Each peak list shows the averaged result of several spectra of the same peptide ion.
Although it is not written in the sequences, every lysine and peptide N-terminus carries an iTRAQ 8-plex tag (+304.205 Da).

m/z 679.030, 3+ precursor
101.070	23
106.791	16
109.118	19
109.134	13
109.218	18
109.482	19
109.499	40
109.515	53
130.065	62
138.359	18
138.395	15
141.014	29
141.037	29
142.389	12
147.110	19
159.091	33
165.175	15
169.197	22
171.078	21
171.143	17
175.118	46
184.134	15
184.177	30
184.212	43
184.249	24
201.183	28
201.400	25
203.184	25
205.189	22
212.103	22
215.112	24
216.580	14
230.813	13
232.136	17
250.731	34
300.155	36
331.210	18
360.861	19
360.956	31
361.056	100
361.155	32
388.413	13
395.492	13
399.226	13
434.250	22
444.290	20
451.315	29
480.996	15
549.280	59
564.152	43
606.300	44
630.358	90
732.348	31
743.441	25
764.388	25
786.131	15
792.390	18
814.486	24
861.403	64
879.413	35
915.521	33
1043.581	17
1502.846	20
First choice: EDGWSIQTALGEIVGR
Conf.: 99%
Could also be: none close
Modified residues: only the fixed ones
Monoisotopic mass: 2034.0689 Da
Explained intensity: 38%
From protein: Glutaredoxin-C4 (GRXC4, Q8LFQ6)
Protein positions: 78-93
Taxon: Arabidopsis thaliana
Explained peaks: 175.12: y1; 232.14: y2; 331.21: y3; 444.29: y4; 630.36: y6; 743.44: y7; 814.49: y8; 915.52: y9; 1043.58: y10; 434.25: b1; 549.28: b2; 606.30: b3; 792.39: b4; 879.41: b5; 215.11: y2-17; 399.23: y8-17^2; 861.40: b5-18; 764.39: a4; 300.16: internal-LGE; 101.07: Q immonium; 159.09: W immonium

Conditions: Species sampled: Arabidopsis thaliana. Acquired with HCD fragmentation.